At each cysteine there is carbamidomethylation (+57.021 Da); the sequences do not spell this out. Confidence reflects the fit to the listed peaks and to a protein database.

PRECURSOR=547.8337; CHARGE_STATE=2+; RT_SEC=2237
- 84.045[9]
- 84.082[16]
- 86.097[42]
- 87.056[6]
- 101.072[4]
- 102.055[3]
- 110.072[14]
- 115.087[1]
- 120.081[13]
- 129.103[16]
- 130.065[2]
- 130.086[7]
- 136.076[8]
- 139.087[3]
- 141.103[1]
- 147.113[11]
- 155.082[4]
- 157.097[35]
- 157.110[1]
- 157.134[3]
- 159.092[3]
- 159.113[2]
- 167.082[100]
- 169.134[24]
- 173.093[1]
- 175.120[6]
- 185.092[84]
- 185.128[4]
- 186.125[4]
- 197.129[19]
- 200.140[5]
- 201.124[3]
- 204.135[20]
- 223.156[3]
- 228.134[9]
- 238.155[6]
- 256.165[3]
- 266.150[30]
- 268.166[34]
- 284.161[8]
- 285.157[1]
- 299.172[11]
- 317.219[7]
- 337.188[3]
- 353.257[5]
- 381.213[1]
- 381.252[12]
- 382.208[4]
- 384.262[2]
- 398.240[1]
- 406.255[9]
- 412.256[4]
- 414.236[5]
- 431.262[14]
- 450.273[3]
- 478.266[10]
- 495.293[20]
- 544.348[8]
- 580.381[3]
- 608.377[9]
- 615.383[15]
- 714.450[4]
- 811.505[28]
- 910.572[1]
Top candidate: PSVPVALNIGK (secure)
Modified residues: none; Theoretical neutral mass: 1093.6495 Da; Cleavages seen: 9 of 10; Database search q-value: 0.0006; Protein match: ATP-dependent RNA helicase A (DHX9, Q08211); Location: 304-314; Organism: Homo sapiens; Neutral mass: 1093.653 Da; Peptide ends: one end was not made by the enzyme; Stretches of unproven order: P1-S2
Marked peaks: 84.082 -> imm(K-NH3); 86.097 -> imm(L/I); 87.056 -> imm(N); 129.103 -> y1-H2O; 130.086 -> y1-NH3; 147.113 -> y1; 157.097 -> a2; 157.134 -> int(AL-CO); 167.082 -> b2-H2O; 169.134 -> int(VP-CO); 185.092 -> b2; 185.128 -> int(AL); 186.125 -> y2-H2O; 197.129 -> int(VP); 200.140 -> int(LN-CO); 204.135 -> y2; 228.134 -> int(LN); 256.165 -> a3; 266.150 -> b3-H2O; 268.166 -> int(PVA); 284.161 -> b3; 285.157 -> int(NIG); 299.172 -> int(ALN); 317.219 -> y3; 381.213 -> b4; 381.252 -> int(PVAL); 398.240 -> int(VALN); 406.255 -> y8^2; 412.256 -> int(ALNI); 414.236 -> y4-NH3; 431.262 -> y4; 495.293 -> int(PVALN); 544.348 -> y5; 608.377 -> int(PVALNI); 615.383 -> y6; 714.450 -> y7; 811.505 -> y8; 910.572 -> y9

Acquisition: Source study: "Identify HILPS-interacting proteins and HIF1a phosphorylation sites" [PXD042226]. Taxon: Homo sapiens. Recorded for this sample: material: in vitro kinase reaction (recombinant GST-HIF1a); treatment: kinase: PLK1 T210D (active). The digestion used trypsin. Spectra were acquired by HCD fragmentation; the instrument was Q Exactive.